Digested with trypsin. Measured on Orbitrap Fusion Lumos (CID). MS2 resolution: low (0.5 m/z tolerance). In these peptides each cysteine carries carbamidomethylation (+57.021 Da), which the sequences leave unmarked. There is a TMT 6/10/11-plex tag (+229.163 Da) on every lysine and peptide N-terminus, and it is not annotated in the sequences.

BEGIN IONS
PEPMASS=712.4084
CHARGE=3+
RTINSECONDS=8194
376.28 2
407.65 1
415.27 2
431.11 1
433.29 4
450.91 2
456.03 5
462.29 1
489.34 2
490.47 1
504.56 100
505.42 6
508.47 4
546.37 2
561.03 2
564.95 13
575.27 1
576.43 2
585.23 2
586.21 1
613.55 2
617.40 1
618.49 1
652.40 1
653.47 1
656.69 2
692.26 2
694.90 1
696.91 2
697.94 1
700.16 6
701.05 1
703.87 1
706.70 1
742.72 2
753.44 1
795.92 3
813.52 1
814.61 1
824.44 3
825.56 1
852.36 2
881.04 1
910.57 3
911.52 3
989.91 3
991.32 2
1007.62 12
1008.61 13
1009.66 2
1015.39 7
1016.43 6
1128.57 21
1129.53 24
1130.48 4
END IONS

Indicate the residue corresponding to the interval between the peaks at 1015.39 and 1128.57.
The residue matching the gap of 113.18 is leucine or isoleucine (L/I), residue mass 113.08.

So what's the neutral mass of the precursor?
The m/z less the proton mass (1.00728), all multiplied by 3, is 2134.203 Da.

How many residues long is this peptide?
A total of 17 residues.

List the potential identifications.
GNAIDEADIPPPVAIGK
Match confidence: high

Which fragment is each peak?
m/z 376.28: y1
m/z 433.29: y2
m/z 456.03: y7++
m/z 504.56: y8++
m/z 508.47: b8++
m/z 546.37: y3
m/z 564.95: b9++
m/z 585.23: b4
m/z 586.21: b4 iso1
m/z 910.57: y7
m/z 1007.62: y8
m/z 1015.39: b8
m/z 1128.57: b9